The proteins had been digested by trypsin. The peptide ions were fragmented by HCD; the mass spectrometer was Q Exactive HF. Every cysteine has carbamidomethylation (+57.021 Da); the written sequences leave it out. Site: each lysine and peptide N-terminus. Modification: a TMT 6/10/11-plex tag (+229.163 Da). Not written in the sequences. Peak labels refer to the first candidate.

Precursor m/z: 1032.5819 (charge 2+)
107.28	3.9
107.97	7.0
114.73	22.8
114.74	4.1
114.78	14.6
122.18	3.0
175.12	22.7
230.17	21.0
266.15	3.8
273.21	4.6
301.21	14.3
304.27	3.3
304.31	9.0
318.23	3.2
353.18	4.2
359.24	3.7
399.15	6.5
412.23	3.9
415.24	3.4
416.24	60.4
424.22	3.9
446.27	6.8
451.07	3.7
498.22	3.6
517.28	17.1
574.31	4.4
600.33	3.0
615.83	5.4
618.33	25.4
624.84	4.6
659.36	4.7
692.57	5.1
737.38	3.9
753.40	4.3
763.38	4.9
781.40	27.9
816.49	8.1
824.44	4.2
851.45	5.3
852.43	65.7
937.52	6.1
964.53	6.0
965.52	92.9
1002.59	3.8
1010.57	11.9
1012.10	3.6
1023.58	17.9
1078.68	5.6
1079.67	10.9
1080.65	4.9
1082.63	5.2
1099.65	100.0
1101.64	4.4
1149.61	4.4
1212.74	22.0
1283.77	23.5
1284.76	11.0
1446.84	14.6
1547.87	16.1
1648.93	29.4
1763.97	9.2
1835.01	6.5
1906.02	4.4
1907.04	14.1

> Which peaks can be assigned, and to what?
y11 at 1099.65, b7 at 965.52, b6 at 852.43, b2 at 416.24, y16 at 1648.93, b5 at 781.40, b4 at 618.33, y13 at 1283.77, y1 at 175.12, y12 at 1212.74, whole tag at 230.17, precursor-H2O++ at 1023.58, b3 at 517.28, y15 at 1547.87, y14 at 1446.84, b1 at 301.21, y17 at 1763.97, y8 at 816.49, y4 at 446.27, a7 at 937.52, y11-NH3 at 1082.63, b5-H2O at 763.38, a1 at 273.21, b9 at 1149.61, a5 at 753.40, a6 at 824.44, y10 at 1002.59, y3 at 359.24

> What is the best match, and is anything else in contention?
1. ADTTYALPSVSALVSALR	0.99

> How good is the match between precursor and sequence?
The calculated m/z is 1032.5806, so the error is +1.3 ppm.

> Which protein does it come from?
Afamin (Afm, P36953), residues 515 to 532.